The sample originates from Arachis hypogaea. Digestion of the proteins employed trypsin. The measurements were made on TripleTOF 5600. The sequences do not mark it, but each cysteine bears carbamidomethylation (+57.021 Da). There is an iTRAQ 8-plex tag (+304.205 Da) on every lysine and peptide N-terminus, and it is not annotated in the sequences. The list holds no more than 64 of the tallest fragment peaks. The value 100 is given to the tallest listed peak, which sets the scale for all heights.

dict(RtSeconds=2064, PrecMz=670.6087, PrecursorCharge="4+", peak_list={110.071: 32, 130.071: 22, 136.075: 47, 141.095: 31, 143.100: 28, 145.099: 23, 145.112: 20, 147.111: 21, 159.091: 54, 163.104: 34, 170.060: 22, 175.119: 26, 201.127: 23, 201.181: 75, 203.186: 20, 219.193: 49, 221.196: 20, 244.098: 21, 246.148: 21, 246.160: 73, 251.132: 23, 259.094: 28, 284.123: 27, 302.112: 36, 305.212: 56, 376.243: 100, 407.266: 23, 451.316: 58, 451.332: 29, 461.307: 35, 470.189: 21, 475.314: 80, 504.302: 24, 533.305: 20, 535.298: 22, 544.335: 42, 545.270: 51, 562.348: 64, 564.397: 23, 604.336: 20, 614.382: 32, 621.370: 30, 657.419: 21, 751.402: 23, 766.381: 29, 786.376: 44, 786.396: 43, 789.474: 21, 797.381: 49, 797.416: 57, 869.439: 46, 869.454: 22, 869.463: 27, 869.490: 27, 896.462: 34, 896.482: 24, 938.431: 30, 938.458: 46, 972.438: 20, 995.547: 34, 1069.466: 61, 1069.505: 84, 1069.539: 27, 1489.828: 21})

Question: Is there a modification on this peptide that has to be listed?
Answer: None to report.

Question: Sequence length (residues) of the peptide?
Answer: A total of 18 residues.

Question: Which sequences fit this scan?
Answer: {"AVSINEFLKPADGEVYYR": "99%"}

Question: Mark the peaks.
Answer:
136.075  immonium Y
175.119  y1
284.123  int PAD
305.212  tag ion
376.243  b1
470.189  int PADGE
475.314  b2
544.335  b3-H2O
562.348  b3
657.419  b4-H2O
751.402  y10(2+)
786.376  y6
789.474  b5
972.438  y8
1069.505  y9